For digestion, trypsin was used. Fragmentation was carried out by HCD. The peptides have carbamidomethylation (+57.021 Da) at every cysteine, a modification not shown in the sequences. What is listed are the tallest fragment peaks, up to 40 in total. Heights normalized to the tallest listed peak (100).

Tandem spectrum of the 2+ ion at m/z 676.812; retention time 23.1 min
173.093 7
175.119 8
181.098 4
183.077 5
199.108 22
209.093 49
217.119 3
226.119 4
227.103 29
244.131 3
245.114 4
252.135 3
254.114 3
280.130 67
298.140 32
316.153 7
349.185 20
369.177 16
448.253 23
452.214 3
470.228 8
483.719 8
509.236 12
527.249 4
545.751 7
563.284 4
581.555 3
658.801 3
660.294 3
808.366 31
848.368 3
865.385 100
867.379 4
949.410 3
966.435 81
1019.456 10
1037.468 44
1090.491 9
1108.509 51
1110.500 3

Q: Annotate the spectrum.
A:
- int. TA, 173.093
- y1, 175.119
- a2, 217.119
- int. TAA-H2O, 226.119
- b2-H2O, 227.103
- int. TAA, 244.131
- b2, 245.114
- b3-H2O, 298.140
- b3, 316.153
- y3, 349.185
- b4-H2O, 369.177
- y4, 448.253
- b5-H2O, 470.228
- y9 2+, 483.719
- b6-H2O, 527.249
- y11-H2O 2+, 545.751
- y5, 563.284
- y6-NH3, 660.294
- y7, 808.366
- y8-NH3, 848.368
- y8, 865.385
- y9-NH3, 949.410
- y9, 966.435
- y10-H2O, 1019.456
- y10, 1037.468
- y11-H2O, 1090.491
- y11, 1108.509

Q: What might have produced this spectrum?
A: (ac)-TTAATGMNDVSSR
Posterior probability: 99%

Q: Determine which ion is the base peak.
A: m/z 865.385 is due to y8, that is, the last 8 residues (GMNDVSSR), charge 1+.

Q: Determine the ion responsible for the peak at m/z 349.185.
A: The signal at m/z 349.185 corresponds to y3, namely the last 3 residues (SSR), charge 1+.

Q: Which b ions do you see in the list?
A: b2 and b3.

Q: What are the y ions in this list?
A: y1, y3, y4, y5, y7, y8, y9, y10 and y11.